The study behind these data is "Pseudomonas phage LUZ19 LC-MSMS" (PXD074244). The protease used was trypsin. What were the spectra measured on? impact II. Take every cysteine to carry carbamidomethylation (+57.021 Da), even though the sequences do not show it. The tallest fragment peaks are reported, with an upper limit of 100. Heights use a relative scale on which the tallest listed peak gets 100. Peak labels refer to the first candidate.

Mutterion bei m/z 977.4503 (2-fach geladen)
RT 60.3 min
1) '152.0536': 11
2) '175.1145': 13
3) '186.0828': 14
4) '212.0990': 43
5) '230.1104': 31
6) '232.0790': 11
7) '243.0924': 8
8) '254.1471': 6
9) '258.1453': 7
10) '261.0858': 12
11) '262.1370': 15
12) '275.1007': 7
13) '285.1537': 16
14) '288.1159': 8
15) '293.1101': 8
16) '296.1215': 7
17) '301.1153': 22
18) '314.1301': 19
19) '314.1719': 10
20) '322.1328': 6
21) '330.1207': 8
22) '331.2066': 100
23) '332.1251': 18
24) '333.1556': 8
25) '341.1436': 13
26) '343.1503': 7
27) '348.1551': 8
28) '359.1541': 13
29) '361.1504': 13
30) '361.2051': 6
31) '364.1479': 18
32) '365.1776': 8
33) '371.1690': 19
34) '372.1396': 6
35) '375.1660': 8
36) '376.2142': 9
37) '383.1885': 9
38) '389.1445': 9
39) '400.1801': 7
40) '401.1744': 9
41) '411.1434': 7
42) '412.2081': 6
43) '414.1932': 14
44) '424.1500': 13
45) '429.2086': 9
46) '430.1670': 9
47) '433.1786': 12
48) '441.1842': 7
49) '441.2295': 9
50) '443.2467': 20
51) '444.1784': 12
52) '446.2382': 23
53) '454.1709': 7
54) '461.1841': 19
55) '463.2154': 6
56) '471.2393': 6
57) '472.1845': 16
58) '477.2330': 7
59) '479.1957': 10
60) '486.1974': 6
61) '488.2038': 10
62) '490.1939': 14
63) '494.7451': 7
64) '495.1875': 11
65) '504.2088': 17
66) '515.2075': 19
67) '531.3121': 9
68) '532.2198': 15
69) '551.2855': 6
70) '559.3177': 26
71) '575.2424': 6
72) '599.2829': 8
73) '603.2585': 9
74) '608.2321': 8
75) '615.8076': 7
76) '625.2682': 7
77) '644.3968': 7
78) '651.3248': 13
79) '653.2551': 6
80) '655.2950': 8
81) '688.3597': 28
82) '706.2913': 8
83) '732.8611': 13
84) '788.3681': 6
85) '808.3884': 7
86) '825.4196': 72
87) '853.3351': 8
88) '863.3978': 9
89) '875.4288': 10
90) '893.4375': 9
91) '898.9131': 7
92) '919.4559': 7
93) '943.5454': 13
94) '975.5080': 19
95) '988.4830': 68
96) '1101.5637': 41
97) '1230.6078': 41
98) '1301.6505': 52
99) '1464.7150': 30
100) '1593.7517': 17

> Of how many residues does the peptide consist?
Residue count: 17.

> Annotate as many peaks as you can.
331.2066 → y3 +GVR
446.2382 → y4 +D
559.3177 → y5 +I
688.3597 → y6 +E
825.4196 → y7 +H
988.4830 → y8 +Y
494.7451 → y8^2
1101.5637 → y9 +L
551.2855 → y9^2
1230.6078 → y10 +E
615.8076 → y10^2
1301.6505 → y11 +A
651.3248 → y11^2
1464.7150 → y12 +Y
732.8611 → y12^2
1593.7517 → y13 +E
230.1104 → b3 +GTA
361.1504 → b4 +M
490.1939 → b5 +E
653.2551 → b6 +Y
853.3351 → b8 +AE
429.2086 → y4-NH3
808.3884 → y7-NH3
788.3681 → y13-H2O^2
212.0990 → b3-H2O
472.1845 → b5-H2O
706.2913 → b7-H2O
333.1556 → a4
275.1007 → EY-H2O internal
293.1101 → EY internal
314.1719 → AEL internal
332.1251 → AME internal
364.1479 → EYA internal
424.1500 → MEY internal
430.1670 → YHE internal
477.2330 → YAEL internal
495.1875 → AMEY internal

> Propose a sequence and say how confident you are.
GTAMEYAELYHEIDGVR (confidence 99%)

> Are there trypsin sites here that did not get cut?
No, none.

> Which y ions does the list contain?
y3, y4, y5, y6, y7, y8, y9, y10, y11, y12 and y13.

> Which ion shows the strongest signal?
The peak at m/z 331.2066 is y3: the last 3 residues (GVR), charge 1+.